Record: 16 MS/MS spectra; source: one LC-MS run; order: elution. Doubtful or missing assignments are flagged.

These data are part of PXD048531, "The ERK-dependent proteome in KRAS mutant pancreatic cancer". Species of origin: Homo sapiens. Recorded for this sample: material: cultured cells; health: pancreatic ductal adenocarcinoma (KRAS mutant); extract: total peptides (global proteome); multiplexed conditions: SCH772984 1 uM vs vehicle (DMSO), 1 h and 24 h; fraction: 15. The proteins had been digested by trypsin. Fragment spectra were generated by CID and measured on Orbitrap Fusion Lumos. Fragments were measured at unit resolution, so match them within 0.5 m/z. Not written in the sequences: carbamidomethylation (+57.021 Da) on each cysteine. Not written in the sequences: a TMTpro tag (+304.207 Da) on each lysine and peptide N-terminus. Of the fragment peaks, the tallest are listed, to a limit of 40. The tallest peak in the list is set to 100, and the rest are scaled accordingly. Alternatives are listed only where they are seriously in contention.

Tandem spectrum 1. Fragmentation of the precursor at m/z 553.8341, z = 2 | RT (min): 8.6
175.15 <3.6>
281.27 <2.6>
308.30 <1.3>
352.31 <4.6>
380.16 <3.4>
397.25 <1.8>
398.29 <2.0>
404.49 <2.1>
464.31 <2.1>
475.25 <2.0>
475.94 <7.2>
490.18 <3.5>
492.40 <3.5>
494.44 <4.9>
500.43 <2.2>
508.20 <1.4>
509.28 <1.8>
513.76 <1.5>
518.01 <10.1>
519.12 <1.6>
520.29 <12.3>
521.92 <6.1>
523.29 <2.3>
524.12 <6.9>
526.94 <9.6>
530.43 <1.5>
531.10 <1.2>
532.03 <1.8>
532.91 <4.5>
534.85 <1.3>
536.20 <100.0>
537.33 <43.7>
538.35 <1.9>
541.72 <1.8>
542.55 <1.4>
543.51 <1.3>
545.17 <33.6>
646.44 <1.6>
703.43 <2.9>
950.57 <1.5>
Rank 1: no peptide assigned

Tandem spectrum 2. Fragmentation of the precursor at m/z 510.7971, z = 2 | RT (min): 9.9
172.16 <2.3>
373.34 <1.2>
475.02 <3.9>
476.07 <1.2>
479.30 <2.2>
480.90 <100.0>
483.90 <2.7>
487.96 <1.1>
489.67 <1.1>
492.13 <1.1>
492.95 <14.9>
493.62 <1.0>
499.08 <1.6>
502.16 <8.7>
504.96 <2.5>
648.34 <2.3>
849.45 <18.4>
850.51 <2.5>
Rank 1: no peptide assigned

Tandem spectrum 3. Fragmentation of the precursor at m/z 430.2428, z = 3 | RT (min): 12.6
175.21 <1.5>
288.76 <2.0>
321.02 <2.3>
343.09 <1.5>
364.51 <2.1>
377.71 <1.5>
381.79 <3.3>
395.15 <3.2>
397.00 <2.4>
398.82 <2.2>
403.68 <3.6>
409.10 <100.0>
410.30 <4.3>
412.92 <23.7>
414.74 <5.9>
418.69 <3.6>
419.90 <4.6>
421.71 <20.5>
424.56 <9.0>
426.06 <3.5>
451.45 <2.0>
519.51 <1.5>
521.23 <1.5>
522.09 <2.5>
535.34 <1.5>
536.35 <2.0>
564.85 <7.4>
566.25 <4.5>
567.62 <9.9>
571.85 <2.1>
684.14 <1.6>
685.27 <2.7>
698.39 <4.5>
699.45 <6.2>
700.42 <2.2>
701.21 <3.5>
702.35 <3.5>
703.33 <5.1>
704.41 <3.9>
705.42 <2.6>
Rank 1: no reliable match

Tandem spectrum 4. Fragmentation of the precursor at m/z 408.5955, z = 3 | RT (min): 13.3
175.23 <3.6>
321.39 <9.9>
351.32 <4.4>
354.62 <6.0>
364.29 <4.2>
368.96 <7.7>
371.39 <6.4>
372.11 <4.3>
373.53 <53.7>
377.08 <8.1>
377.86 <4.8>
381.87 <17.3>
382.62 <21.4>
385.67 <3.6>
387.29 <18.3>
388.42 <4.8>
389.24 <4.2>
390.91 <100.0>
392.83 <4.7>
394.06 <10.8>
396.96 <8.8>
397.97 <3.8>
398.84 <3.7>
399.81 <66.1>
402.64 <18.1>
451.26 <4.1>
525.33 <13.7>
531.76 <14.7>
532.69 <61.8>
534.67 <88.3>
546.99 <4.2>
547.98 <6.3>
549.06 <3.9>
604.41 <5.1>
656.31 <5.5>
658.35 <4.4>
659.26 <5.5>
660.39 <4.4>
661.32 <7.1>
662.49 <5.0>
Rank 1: unassigned

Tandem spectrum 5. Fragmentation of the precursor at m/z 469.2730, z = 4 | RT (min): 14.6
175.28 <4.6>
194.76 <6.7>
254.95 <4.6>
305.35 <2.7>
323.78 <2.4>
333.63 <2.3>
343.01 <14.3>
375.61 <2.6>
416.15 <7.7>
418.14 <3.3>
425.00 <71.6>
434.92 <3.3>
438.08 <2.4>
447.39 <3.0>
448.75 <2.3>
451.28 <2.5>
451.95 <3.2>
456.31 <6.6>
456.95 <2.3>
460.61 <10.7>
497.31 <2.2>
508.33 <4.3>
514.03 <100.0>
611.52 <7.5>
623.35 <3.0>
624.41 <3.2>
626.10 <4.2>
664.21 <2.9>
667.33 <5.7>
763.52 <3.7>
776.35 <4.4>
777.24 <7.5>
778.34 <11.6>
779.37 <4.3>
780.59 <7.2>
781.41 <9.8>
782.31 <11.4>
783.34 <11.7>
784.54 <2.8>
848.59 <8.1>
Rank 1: no reliable match

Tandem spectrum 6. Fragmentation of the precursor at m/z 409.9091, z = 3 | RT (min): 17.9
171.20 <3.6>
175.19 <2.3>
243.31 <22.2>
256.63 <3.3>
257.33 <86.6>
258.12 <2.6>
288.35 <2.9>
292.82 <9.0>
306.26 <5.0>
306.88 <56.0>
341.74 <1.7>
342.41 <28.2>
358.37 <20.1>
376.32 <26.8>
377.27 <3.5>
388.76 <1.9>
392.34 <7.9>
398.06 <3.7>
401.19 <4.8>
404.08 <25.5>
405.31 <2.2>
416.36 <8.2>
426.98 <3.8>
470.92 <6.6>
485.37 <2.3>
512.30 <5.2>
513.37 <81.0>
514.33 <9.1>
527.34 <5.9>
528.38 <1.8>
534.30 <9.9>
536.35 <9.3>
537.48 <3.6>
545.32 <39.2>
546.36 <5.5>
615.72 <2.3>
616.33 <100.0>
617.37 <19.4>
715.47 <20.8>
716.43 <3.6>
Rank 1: no reliable match

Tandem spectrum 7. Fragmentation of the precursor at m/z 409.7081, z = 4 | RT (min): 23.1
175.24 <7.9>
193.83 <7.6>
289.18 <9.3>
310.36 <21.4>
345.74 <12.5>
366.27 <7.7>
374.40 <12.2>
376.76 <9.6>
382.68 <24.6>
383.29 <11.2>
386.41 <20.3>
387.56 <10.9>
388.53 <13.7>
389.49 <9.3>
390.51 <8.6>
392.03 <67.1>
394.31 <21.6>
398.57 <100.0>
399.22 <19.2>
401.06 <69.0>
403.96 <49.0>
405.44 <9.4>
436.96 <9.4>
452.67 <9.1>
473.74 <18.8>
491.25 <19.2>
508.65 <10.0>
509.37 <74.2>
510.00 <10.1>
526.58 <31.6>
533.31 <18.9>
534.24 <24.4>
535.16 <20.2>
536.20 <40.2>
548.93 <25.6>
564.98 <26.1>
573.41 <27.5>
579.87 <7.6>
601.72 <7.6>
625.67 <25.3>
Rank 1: unassigned

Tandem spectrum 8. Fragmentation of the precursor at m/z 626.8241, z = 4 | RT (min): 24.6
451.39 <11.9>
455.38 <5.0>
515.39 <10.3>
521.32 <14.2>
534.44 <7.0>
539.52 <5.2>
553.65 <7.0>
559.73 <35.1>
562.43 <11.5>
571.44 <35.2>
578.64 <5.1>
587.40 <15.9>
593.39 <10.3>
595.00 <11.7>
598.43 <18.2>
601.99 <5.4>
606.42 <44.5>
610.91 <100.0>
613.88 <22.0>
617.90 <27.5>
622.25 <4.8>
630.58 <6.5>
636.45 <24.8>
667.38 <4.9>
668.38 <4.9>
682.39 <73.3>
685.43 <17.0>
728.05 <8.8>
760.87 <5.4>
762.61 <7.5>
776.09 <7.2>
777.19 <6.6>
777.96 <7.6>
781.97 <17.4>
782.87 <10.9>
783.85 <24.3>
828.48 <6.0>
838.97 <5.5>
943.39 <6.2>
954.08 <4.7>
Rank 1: unknown

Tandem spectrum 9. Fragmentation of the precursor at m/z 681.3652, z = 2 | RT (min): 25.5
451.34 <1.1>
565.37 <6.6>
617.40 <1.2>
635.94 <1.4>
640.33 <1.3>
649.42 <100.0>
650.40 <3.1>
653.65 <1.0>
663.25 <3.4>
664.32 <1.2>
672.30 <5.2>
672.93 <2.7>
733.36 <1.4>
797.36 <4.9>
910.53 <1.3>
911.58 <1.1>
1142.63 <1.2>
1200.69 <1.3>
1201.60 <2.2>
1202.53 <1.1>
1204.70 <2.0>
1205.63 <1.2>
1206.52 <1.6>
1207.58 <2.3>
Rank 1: unassigned

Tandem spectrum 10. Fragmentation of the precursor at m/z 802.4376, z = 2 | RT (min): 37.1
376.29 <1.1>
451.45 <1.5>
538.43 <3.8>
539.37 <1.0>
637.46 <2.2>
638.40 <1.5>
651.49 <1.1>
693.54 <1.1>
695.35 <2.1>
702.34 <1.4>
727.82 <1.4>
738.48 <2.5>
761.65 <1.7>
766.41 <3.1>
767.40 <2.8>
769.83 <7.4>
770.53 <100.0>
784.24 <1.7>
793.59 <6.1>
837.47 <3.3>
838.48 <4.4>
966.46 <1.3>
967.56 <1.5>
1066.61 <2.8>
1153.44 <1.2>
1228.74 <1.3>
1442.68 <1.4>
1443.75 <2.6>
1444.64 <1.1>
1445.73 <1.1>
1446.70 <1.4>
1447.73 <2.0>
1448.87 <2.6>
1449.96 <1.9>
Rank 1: unknown

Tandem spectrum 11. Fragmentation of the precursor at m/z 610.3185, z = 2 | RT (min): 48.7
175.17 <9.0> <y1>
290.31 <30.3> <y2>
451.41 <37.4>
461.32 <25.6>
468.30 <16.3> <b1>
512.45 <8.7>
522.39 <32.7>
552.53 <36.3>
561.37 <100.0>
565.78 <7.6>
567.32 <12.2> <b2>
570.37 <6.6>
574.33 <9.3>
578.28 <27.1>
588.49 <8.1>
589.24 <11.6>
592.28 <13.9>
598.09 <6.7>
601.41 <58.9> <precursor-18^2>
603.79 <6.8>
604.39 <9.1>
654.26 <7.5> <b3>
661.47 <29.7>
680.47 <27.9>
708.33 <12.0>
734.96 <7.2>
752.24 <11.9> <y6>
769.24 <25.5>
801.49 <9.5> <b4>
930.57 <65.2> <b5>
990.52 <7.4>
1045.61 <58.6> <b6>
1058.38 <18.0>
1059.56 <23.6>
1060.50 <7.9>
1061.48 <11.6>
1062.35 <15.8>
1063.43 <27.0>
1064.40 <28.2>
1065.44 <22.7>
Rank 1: YVSFEDR (fairly confident, 85%)
Modifications: only the fixed ones
From protein: Four and a half LIM domains protein 3 (FHL3, Q13643)

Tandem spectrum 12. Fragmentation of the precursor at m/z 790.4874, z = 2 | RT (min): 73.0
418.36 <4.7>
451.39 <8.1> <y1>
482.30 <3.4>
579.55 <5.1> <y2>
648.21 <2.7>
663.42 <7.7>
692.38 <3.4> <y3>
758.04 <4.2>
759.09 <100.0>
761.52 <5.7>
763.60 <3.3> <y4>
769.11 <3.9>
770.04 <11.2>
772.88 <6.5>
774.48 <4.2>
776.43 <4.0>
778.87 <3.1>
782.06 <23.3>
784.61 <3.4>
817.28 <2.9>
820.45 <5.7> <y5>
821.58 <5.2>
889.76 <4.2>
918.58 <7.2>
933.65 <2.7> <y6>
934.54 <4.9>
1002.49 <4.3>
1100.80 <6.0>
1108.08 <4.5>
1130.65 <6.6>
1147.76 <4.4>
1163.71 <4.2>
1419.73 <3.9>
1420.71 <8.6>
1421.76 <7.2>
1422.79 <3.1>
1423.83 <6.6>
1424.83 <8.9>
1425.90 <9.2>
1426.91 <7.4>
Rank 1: ENVLGALQK (fairly confident, 85%)
Modifications: only the fixed ones
From protein: LisH domain-containing protein ARMC9 (ARMC9, Q7Z3E5)

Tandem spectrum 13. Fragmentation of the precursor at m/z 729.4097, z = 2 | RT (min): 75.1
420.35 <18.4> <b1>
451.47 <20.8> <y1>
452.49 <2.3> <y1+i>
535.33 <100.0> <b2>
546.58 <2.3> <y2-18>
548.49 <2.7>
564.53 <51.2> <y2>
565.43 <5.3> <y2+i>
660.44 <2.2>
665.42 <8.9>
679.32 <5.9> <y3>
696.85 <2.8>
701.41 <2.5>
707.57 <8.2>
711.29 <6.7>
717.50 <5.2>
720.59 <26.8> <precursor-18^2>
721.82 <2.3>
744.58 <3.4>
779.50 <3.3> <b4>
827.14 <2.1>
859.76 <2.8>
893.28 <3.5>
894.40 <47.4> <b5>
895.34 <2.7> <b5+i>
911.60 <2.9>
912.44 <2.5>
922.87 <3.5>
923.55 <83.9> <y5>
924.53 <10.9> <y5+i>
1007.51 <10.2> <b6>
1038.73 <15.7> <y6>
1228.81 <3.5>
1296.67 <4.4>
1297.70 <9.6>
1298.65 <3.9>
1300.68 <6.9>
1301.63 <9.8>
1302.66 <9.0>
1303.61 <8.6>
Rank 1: DDPFDIK (leaning, 75%)

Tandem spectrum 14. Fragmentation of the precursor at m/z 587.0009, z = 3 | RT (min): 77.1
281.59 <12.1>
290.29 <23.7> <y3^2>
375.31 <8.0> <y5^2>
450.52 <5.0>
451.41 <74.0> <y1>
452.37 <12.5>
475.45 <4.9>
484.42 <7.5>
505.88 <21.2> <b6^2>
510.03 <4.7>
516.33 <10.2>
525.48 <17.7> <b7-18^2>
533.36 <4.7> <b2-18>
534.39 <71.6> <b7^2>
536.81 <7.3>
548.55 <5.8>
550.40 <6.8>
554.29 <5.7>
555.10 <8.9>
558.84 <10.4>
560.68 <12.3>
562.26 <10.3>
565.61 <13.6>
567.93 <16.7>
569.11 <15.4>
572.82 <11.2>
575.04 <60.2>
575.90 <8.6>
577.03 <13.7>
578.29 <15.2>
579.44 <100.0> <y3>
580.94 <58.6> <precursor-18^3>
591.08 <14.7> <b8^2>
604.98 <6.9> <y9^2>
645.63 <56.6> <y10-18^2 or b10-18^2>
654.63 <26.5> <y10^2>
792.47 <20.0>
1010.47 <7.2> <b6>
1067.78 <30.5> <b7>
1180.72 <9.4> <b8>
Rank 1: FVSENEGLAGK (tentative, 50%); or FVSENEGALGK (doubtful, 15%)

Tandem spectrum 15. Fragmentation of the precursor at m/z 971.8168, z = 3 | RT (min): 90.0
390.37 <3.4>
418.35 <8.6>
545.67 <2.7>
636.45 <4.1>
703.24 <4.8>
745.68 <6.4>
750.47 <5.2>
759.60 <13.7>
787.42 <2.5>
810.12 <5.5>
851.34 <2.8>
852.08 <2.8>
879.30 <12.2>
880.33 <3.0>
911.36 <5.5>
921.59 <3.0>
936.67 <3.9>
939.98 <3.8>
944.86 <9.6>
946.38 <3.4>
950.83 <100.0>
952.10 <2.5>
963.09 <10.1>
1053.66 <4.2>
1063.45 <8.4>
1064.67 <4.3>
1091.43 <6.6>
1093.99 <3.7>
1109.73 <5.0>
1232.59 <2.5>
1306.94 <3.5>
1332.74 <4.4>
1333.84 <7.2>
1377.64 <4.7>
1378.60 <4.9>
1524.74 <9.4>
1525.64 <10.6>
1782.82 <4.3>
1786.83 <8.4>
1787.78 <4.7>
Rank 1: unidentified

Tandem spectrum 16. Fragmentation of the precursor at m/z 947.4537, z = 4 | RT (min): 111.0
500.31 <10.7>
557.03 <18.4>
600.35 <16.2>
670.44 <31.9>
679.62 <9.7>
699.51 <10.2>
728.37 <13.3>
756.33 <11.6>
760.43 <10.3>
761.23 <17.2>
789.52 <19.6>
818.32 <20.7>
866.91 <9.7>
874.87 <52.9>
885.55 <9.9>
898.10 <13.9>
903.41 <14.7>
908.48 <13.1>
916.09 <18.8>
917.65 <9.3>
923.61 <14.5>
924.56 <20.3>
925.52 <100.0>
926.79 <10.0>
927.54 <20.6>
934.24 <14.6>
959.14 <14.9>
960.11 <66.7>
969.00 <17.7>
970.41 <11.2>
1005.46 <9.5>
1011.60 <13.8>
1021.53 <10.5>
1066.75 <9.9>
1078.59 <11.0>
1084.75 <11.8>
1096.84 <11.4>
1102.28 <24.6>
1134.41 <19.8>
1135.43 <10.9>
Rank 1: no confident match